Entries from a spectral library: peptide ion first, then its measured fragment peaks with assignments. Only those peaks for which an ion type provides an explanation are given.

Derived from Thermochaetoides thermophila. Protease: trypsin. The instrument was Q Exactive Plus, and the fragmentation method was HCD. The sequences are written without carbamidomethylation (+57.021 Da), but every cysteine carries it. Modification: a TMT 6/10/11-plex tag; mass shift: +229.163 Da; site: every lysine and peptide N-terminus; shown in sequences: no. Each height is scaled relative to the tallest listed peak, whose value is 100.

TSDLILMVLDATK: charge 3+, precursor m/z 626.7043
104.053 11 imm(M)
185.164 3 int(VL-CO)
201.123 1 int(DL-CO)
203.121 4 int(MV-CO)
213.159 2 int(VL)
217.136 2 int(LM-CO)
229.117 4 int(DL)
230.170 6 whole tag
231.115 4 int(MV)
245.131 4 int(LM)
328.186 3 int(VLD)
344.199 2 int(LMV)
376.275 28 y1
380.225 9 y5-NH3²⁺
459.225 2 int(MVLD)
459.310 2 y2-H2O
477.322 38 y2
530.349 5 y3-H2O
533.275 11 b3
548.359 39 y3
551.822 2 y8-NH3²⁺
645.375 8 y4-H2O
646.359 39 b4
663.386 64 y4
731.449 4 a5
758.452 10 y5-H2O
759.443 100 b5
776.470 41 y5
844.530 2 a6
857.530 2 y6-H2O
872.527 94 b6
875.537 11 y6
975.571 2 a7
988.565 1 y7-H2O
1003.567 45 b7
1006.577 5 y7
1102.635 9 b8
1119.662 1 y8
Chance of being right: 99%

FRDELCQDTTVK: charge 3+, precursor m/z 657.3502
133.043 9 imm(C(cam))
230.170 36 whole tag
324.686 26 b3²⁺
376.275 64 y1
389.207 16 b4²⁺
475.343 37 y2
525.764 14 b6²⁺
576.391 38 y3
589.794 14 b7²⁺
631.339 6 b3-NH3
647.308 100 b8²⁺
648.365 6 b3
677.438 57 y4
688.826 7 b9-H2O²⁺
697.831 16 b9²⁺
739.349 12 b10-H2O²⁺
748.356 16 b10²⁺
760.381 22 b4-NH3
777.409 7 b4
792.466 29 y5
797.893 6 b11²⁺
873.467 21 b5-NH3
903.501 6 y6-NH3
920.528 9 y6
1293.614 7 b8
Chance of being right: 99%

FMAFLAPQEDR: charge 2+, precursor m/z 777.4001
120.080 24 imm(F)
158.092 8 y1-NH3
175.118 69 y1
226.118 15 int(PQ)
230.169 100 whole tag
273.119 5 y2-NH3
290.145 31 y2
349.242 23 a1
355.160 11 int(PQE)
377.237 47 b1
470.187 11 int(PQED)
480.280 9 a2
508.278 38 b2
551.319 8 a3
579.315 44 b3
627.271 27 y5-NH3
644.299 33 y5
698.310 6 y6-NH3
698.388 10 a4
715.336 29 y6
726.383 71 b4
768.397 6 prec-H2O²⁺
811.471 9 a5
828.419 25 y7
839.468 74 b5
910.504 85 b6
975.487 31 y8
1046.523 42 y9
1177.564 58 y10
1264.651 6 b9
1379.672 12 b10
Chance of being right: 99%